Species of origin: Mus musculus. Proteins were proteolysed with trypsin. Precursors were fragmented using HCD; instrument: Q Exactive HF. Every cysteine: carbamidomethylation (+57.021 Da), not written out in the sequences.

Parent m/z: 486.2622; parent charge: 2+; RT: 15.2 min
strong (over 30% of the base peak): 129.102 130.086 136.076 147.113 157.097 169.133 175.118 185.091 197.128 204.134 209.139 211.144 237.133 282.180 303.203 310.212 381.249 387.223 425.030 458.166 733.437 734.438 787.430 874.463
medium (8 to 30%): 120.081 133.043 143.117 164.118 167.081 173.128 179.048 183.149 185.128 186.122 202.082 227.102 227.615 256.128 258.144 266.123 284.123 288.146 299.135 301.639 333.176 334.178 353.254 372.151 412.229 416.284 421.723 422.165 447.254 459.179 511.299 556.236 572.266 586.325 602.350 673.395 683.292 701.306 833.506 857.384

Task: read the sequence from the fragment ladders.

Precursor neutral mass is 970.510 Da (m/z 486.2622, charge state 2+).

y-ion series, C-terminus onward, starting at 19.018 (water plus a proton):
y1 147.113: +128.095 = K
y2 204.134: +57.021 = G
y3 303.203: +99.069 = V
y4 416.284: +113.081 = L/I
y? 602.350: +186.066 = a gap that fits W, or A + D, or E + G (order open)
y? 787.430: +185.080 = a gap that fits A + N, or G + Q (order open)
y? 874.463: +87.033 = S
MH+ exceeds the last y ion by 97.05, corresponding to P

For the b series, read from the N-terminus and start from a proton (1.007):
b2 185.091: +184.084 = a gap that fits P + S (order open)
b3 299.135: +114.044 = N
b? 556.236: +257.101 = a gap that fits A + W, or C(+57.02) + P, or E + Q (order open)

b 299.135 plus y 602.350 differs from the neutral mass plus two protons by 71.04 = A

The steps fix PSNA[186.066]LVGK, where a mass stands for residues that they leave open. I and L are not distinguished.

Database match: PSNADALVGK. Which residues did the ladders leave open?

DA weighs 186.064, for the gap of 186.066.
Peptide mass: 970.508 Da (calculated).

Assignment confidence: 99%
Peaks accounted for:
y2: 204.134
y1-H2O: 129.102
a2: 157.097
y9: 874.463
y1: 147.113
y3: 303.203
b2: 185.091
y1-NH3: 130.086
y8: 787.430
y6: 602.350
y2-H2O: 186.122
internal NADA: 372.151
b2-H2O: 167.081
b3: 299.135
b6: 556.236
y4: 416.284